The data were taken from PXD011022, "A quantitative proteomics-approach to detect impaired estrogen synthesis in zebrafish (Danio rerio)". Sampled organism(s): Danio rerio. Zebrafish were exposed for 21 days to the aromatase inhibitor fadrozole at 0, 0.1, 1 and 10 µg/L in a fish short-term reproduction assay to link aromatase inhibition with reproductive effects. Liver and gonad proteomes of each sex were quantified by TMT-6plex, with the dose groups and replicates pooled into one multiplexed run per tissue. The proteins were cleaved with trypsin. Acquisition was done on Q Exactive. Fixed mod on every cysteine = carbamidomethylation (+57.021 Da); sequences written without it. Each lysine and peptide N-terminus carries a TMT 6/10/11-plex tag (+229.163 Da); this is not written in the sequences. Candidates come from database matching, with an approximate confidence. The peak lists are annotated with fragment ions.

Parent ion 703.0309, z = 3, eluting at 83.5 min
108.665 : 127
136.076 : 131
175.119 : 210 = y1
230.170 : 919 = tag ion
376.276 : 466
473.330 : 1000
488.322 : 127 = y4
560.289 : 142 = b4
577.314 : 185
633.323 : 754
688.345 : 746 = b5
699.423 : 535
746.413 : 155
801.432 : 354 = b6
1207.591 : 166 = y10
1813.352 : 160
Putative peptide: DASGQLVSTTWEDVLTR (probable)
PTMs: only the fixed ones
Formula: C88[13C]4H148N23[15N]O32
Bonds covered: 6 of 16
Organism: Danio rerio